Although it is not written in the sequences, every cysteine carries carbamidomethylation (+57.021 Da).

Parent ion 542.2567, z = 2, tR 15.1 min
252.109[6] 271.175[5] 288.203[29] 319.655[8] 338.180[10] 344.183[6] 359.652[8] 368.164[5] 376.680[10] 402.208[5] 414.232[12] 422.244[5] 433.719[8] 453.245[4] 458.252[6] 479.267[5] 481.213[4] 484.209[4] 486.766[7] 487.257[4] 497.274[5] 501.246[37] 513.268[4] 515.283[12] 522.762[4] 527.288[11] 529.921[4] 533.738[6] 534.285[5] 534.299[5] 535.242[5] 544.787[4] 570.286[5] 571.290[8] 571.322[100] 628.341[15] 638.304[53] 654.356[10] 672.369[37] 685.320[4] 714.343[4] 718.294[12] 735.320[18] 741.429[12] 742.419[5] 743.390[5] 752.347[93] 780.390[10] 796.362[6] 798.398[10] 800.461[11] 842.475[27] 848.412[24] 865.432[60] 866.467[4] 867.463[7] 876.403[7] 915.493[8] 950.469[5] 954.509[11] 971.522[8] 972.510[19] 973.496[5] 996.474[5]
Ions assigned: y2 +YR 338.180, y3 +Y 501.246, y4 +H 638.304, y4++ 319.655, y5 +N 752.347, y5++ 376.680, y6 +I 865.432, y7 +M 996.474, y5-NH3 735.320, y5-NH3++ 368.164, y6-NH3 848.412, p-NH3++ 533.738
Hits: {"SMINHYYR": "99%"}
Elemental formula: C48H70N14O13S
Error: +1.9 ppm
Bonds covered: 6 of 7
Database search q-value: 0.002
Measured neutral mass: 1082.499 Da
Order taken from the database: Y7-R8

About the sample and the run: organism=Adineta vaga. Recorded for this sample: material: whole animal soluble protein extract. The digest was prepared with trypsin. Instrument used: timsTOF Pro.